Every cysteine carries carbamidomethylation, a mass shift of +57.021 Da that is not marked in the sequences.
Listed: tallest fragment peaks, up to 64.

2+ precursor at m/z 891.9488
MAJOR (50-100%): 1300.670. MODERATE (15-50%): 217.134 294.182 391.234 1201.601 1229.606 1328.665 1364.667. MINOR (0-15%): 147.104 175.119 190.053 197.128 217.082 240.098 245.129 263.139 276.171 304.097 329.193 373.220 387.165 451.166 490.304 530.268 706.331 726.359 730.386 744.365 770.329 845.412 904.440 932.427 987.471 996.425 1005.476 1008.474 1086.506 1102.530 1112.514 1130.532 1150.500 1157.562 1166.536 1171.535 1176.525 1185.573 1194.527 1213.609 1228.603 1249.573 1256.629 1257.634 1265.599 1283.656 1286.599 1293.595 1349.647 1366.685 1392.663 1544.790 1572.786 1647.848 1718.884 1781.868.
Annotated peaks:
190.053  b1
240.098  b2-CH4SO
276.171  y2-H2O
294.182  y2
304.097  b2
387.165  b3-CH4SO
391.234  y3
451.166  b3
490.304  y4
706.331  b5-CH4SO
770.329  b5
932.427  b7-CH4SO
996.425  b7
1130.532  b9-CH4SO
1166.536  a9
1176.525  b9-H2O
1194.527  b9
1265.599  a10
1293.595  b10
1328.665  b11-CH4SO
1364.667  a11
1392.663  b11
1572.786  b13-CH4SO
Best hit: (+42.01)-M(+15.99)NFYRPEPTVVPFK - confident, 99%
Molecular formula: C84H123N19O22S; Monoisotopic mass: 1781.8811 Da; Error: +1.1 ppm; Order not fixed by the main ion series: Y4-R5, P6-E7, P8-T9, F13-K14

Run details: Sample conditions: organism: Cuerna striata; material: spermatostyles (pooled from several males); extract: SDS-PAGE gel slice, in-gel tryptic digest; fraction: gel slice 4. Digestion was done with trypsin. For these measurements the instrument was Orbitrap Fusion Lumos.